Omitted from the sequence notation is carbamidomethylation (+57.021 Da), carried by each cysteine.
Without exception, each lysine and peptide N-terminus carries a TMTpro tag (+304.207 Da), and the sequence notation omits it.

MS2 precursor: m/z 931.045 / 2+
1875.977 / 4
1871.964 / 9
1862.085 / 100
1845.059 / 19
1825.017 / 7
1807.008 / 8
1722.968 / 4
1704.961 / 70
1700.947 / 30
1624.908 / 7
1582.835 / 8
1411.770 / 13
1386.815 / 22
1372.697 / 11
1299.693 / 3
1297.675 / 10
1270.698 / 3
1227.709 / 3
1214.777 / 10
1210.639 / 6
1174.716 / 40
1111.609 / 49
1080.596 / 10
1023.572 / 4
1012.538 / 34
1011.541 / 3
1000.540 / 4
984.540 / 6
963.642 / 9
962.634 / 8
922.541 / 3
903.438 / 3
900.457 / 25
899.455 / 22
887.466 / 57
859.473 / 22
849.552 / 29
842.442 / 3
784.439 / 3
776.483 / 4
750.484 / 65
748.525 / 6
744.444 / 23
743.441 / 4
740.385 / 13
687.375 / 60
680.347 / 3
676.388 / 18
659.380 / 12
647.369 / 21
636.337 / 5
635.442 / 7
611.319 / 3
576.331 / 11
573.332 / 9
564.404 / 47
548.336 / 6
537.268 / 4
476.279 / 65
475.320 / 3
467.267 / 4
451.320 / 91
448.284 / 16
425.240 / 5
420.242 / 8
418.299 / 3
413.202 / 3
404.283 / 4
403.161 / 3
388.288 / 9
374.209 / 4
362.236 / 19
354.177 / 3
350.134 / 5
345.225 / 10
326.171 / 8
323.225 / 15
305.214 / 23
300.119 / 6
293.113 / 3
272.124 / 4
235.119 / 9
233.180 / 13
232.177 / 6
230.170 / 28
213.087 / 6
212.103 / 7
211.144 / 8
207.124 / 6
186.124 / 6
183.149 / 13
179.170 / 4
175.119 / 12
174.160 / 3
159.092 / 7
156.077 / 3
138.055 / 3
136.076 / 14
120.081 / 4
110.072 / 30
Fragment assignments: imm W at 159.092; tag ion at 305.214; internal PDI at 326.171; b(1) at 362.236; internal PDIV at 425.240; a(2) at 448.284; y(1) at 451.320; b(2) at 476.279; internal PNPDI at 537.268; y(2) at 564.404; b(3) at 573.332; internal PDIVW at 611.319; internal PNPDIV at 636.337; a(4) at 659.380; b(4) at 687.375; y(3) at 750.484; y(4) at 849.552; b(6) at 899.455; y(5) at 962.634; y(5) 13C at 963.642; a(7) at 984.540; b(7) at 1012.538; b(8) at 1111.609; y(7) at 1174.716; b(9) at 1297.675
Suggested sequence: GNPNPDIVWLK
Probability correct: 0.99
Molecular formula: C74[13C]14H139N17[15N]4O22 | Matched intensity: 43% | Bonds covered: 9 of 10 | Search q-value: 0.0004 | Protein: Titin (TTN, A0A9F5I8Y1) | Measured neutral mass: 1860.075 Da

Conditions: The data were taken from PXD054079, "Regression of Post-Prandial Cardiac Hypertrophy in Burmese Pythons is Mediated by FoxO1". Taxonomy: Python bivittatus. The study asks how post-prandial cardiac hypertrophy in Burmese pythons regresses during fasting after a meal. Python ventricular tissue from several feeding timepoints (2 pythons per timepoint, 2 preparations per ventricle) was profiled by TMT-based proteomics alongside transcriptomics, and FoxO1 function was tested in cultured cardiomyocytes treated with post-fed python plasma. Conditions of this sample: material: heart ventricle tissue; mixed: pooled feeding timepoints (TMT multiplex). The protease used was trypsin. MS used: Q Exactive HF-X. Charge deconvolution was applied to those fragments whose charge was readable.